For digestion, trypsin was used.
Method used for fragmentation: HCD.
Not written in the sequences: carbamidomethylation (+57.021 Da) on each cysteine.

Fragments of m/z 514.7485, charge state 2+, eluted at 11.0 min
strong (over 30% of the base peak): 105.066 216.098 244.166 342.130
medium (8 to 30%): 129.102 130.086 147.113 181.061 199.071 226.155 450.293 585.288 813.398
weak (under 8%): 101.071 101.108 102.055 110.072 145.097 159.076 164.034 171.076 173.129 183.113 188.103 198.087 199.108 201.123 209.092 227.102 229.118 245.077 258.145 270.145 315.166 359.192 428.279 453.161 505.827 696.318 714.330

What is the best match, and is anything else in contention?
SQVEPEDPK (0.99)

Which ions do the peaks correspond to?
{"y1 +K": 147.113, "y2 +P": 244.166, "y3 +D": 359.192, "y5 +PE": 585.288, "y6 +E": 714.330, "y7 +V": 813.398, "b2 +SQ": 216.098, "b3 +V": 315.166, "y1-H2O": 129.102, "y1-NH3": 130.086, "y2-H2O": 226.155, "y6-H2O": 696.318, "b2-H2O": 198.087, "b2-NH3": 199.071, "a2": 188.103, "int. EP-CO": 199.108, "int. VE-CO": 201.123, "int. EP-H2O": 209.092, "int. EP": 227.102, "int. VE": 229.118, "int. ED": 245.077, "int. PED": 342.130, "Q immonium": 101.071, "K immonium": 101.108, "E immonium": 102.055}

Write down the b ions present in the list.
b2 and b3.

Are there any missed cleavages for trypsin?
None were missed.

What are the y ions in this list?
y1, y2, y3, y5, y6 and y7.

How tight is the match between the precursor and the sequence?
+0.2 ppm, based on a calculated m/z of 514.7484.